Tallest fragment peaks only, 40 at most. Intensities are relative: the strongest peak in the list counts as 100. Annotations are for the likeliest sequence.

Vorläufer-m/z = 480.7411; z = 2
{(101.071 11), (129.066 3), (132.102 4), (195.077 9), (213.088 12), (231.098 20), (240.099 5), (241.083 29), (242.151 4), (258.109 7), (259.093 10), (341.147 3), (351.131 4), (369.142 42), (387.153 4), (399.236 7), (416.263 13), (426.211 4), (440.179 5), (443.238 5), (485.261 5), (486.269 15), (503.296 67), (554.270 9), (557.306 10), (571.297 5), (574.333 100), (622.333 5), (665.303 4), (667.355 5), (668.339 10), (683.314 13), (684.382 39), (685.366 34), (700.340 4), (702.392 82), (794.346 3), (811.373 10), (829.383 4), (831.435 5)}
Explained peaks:
132.102 y1 +I
416.263 y3 +RQ
503.296 y4 +S
574.333 y5 +A
702.392 y6 +Q
831.435 y7 +E
259.093 b2 +EE
387.153 b3 +Q
829.383 b7
242.151 y2-H2O
399.236 y3-NH3
486.269 y4-NH3
557.306 y5-NH3
684.382 y6-H2O
685.366 y6-NH3
241.083 b2-H2O
369.142 b3-H2O
440.179 b4-H2O
683.314 b6-H2O
811.373 b7-H2O
231.098 a2
240.099 int(EQ-H2O)
258.109 int(EQ)
443.238 int(QASR)
101.071 imm. Q
Putative peptide: EEQASRQI
Confidence in the match: secure
Mods: none | Formula: C38H65N13O16 | Monoisotopic mass: 959.4672 Da | Error: +0.4 ppm | Bond coverage: 6 of 7 | Organism: Homo sapiens | Measured neutral mass: 959.468 Da

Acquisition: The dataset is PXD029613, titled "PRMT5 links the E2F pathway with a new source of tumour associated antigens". The sample was obtained from Homo sapiens. HLA class I complexes immunoprecipitated with W6/32 antibody, eluted with acetic acid, peptides separated on ProSwift RP-1S into two pooled fractions (even/odd), label-free, Orbitrap Fusion Lumos. Take into account that no protease digestion was applied to these peptides. Instrument used: Orbitrap Fusion Lumos.